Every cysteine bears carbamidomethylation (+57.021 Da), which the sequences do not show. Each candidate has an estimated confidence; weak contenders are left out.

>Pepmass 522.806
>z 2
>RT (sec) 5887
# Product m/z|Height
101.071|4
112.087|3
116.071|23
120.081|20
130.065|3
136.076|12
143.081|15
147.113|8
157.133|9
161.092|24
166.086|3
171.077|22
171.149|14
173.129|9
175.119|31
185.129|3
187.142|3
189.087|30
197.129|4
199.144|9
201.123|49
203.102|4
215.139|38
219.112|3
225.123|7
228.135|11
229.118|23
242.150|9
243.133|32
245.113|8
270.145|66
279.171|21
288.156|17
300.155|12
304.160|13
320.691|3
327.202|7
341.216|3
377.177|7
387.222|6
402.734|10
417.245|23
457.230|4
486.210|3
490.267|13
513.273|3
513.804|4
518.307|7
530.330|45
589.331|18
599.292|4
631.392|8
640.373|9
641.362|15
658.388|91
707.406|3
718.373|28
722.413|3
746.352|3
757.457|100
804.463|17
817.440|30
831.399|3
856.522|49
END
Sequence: not identified
Measured neutral mass: 1043.597 Da

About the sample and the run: This sample is of Homo sapiens origin. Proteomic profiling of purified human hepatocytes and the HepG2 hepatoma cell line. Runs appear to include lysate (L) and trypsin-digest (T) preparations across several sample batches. Sample details: method: Q Exactive, LC-MS/MS. Proteins were subjected to digestion with trypsin. Fragmentation was carried out by HCD.